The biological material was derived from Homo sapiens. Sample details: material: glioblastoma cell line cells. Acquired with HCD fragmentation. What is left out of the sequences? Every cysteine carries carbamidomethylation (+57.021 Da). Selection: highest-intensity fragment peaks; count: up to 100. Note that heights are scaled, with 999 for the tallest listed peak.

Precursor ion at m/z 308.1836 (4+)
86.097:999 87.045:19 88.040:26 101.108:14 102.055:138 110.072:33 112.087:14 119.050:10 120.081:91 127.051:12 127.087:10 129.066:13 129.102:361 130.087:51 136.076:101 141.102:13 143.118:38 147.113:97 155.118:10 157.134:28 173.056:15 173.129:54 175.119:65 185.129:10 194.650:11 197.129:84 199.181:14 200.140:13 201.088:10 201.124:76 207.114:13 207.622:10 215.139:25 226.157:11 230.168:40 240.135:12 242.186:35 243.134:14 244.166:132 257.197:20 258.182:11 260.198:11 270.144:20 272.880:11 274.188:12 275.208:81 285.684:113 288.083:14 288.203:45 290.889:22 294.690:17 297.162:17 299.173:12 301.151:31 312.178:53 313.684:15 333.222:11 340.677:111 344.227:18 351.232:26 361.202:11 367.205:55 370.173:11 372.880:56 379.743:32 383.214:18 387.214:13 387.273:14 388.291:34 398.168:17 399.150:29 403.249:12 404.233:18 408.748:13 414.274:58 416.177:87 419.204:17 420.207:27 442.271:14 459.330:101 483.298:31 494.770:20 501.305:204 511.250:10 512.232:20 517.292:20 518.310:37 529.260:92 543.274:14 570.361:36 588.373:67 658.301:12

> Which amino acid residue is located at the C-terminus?
Residue: lysine (K).

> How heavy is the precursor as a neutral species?
In daltons, 1228.705, from (m/z − 1.00728) × 4.

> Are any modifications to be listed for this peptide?
Yes (deamidation on Q7).

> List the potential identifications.
LKGDDLQ(+0.98)AIKK (secure, 99%)

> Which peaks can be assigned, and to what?
86.097 Imm-L/I | 88.040 Imm-D | 101.108 Imm-K | 129.102 y1-H2O | 130.087 y1-NH3 | 141.102 b3-H2O++ | 147.113 y1 | 194.650 y3++ | 207.622 b4++ | 230.168 y4++ | 242.186 b2 | 257.197 y2-H2O | 258.182 y2-NH3 | 275.208 y2 | 288.083 int(GDD) | 294.690 y5++ | 301.151 int(KGD) | 351.232 y6++ | 372.880 y10+++ | 388.291 y3 | 408.748 y7++ | 416.177 int(KGDD) | 459.330 y4 | 494.770 y9++ | 511.250 b5-H2O | 512.232 b5-NH3 | 529.260 b5 | 588.373 y5